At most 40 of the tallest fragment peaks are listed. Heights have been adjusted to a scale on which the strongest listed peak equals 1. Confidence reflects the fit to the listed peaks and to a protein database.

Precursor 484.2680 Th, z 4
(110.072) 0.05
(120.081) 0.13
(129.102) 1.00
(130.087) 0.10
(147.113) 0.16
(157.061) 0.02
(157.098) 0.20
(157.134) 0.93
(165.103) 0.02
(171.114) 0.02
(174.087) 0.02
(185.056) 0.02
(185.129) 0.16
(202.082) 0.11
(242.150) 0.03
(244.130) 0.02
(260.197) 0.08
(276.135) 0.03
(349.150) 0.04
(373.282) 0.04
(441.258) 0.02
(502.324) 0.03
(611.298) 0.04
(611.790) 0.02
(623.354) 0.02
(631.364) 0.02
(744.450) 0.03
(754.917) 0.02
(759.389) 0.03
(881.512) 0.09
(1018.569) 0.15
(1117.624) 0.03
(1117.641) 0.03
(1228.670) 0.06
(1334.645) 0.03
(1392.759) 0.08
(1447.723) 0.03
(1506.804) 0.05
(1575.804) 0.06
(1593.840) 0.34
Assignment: AIGVSNFQVHHLEELLK
Confidence: confident, 99%
Modified residues: none; Chemical formula: C88H140N24O25; Calculated mass: 1933.0421 Da; Precursor mass error: +0.4 ppm; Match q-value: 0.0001; Protein match: Glyoxal reductase (yvgN, O32210); Species: Bacillus subtilis; Order not fixed by the main ion series: A1-I2
Ion assignments:
(110.072) 0.05 = imm(H)
(120.081) 0.13 = imm(F)
(129.102) 1.00 = y1-18
(130.087) 0.10 = y1-17
(147.113) 0.16 = y1
(157.061) 0.02 = unassigned
(157.098) 0.20 = internal GV
(157.134) 0.93 = a2
(165.103) 0.02 = unassigned
(171.114) 0.02 = internal IG
(174.087) 0.02 = internal SN-28
(185.056) 0.02 = unassigned
(185.129) 0.16 = b2
(202.082) 0.11 = internal SN
(242.150) 0.03 = b3
(244.130) 0.02 = internal GVS
(260.197) 0.08 = y2
(276.135) 0.03 = internal FQ
(349.150) 0.04 = internal SNF
(373.282) 0.04 = y3
(441.258) 0.02 = y7^2
(502.324) 0.03 = y4
(611.298) 0.04 = unassigned
(611.790) 0.02 = unassigned
(623.354) 0.02 = y10^2
(631.364) 0.02 = y5
(744.450) 0.03 = y6
(754.917) 0.02 = unassigned
(759.389) 0.03 = unassigned
(881.512) 0.09 = y7
(1018.569) 0.15 = y8
(1117.624) 0.03 = unassigned
(1117.641) 0.03 = y9
(1228.670) 0.06 = y10-17
(1334.645) 0.03 = unassigned
(1392.759) 0.08 = y11
(1447.723) 0.03 = unassigned
(1506.804) 0.05 = y12
(1575.804) 0.06 = unassigned
(1593.840) 0.34 = y13

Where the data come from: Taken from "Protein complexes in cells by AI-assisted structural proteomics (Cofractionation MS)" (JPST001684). The sample was taken from Bacillus subtilis subsp. subtilis str. 168. Sample conditions: strain: 168. Peptides were produced with trypsin as the protease. Spectrometer: Q Exactive.